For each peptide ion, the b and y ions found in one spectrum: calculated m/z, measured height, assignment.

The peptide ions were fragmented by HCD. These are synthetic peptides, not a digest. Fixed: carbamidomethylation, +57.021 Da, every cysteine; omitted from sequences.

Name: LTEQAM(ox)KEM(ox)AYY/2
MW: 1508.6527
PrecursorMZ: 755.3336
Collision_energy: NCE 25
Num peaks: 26
182.08 20 y1
215.14 25 b2
344.18 8 b3
345.14 78 y2
416.18 8 y3
472.24 19 b4
474.23 7 b8(2+)
543.28 18 b5
547.75 53 b9(2+)
563.22 6 y4
583.27 100 b10(2+)
648.27 11 y10(2+)
664.80 47 b11(2+)
690.31 30 b6
692.26 3 y5
698.79 5 y11(2+)
818.41 4 b7
820.35 18 y6
947.45 15 b8
967.39 23 y7
1038.43 30 y8
1094.49 24 b9
1165.52 63 b10
1295.53 13 y10
1328.59 7 b11
1396.58 3 y11

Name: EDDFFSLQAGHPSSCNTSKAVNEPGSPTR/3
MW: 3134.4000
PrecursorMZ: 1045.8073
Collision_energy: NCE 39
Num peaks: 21
175.12 14 y1
245.08 5 b2
360.10 36 b3
373.22 14 y3
460.25 4 y4
507.17 8 b4
517.27 4 y5
614.33 100 y6
743.37 11 y7
809.39 4 y15(2+)
852.90 4 y16(2+)
857.41 30 y8
896.42 3 y17(2+)
944.94 13 y18(2+)
956.48 24 y9
1027.52 39 y10
1155.61 10 y11
1242.64 16 y12
1343.69 5 y13
1457.73 5 y14
1888.88 10 y18

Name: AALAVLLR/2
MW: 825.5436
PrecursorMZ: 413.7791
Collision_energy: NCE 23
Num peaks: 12
143.08 26 b2
175.12 9 y1
256.17 43 b3
288.20 9 y2
327.20 17 b4
342.74 45 y6(2+)
401.29 37 y3
426.27 5 b5
500.36 72 y4
571.39 100 y5
684.48 53 y6
755.51 6 y7

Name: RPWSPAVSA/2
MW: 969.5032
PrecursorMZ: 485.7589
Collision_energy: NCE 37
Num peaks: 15
177.09 67 y2
254.16 4 b2
264.14 1 b4(2+)
276.16 2 y3
312.67 4 b5(2+)
348.18 1 b6(2+)
397.72 1 b7(2+)
440.24 3 b3
441.24 2 b8(2+)
444.25 1 y5
527.27 25 b4
624.33 3 b5
695.36 100 b6
794.43 34 b7
881.46 2 b8

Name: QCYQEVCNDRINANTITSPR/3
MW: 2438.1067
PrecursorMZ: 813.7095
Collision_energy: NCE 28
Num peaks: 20
175.12 2 y1
289.10 21 b2
359.20 2 y3
452.16 16 b3
460.25 9 y4
573.34 8 y5
580.22 2 b4
621.85 12 y11(2+)
674.38 3 y6
679.36 7 y12(2+)
736.38 27 y13(2+)
788.43 11 y7
816.40 100 y14(2+)
859.46 10 y8
865.93 78 y15(2+)
930.46 83 y16(2+)
973.51 8 y9
994.48 49 y17(2+)
1076.02 76 y18(2+)
1156.03 13 y19(2+)

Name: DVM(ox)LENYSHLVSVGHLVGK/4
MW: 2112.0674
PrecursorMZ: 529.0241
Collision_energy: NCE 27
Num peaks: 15
147.11 70 y1
204.13 20 y2
215.10 66 b2
277.18 14 y5(2+)
362.14 59 b3
503.94 22 y14(3+)
546.96 19 y15(3+)
553.35 14 y5
584.65 83 y16(3+)
610.37 23 y6
633.66 100 y17(3+)
698.39 18 y13(2+)
755.41 85 y14(2+)
796.47 56 y8
819.93 77 y15(2+)

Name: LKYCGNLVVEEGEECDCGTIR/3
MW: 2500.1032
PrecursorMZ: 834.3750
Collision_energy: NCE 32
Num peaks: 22
175.12 52 y1
242.19 9 b2
288.20 18 y2
389.25 13 y3
405.25 6 b3
425.22 8 b7(2+)
446.27 49 y4
565.28 8 b4
606.30 96 y5
721.33 67 y6
736.34 22 b6
849.43 57 b7
881.36 100 y7
948.50 56 b8
1010.40 80 y8
1047.57 23 b9
1139.45 26 y9
1176.61 11 b10
1196.47 78 y10
1325.51 31 y11
1454.55 32 y12
1553.62 15 y13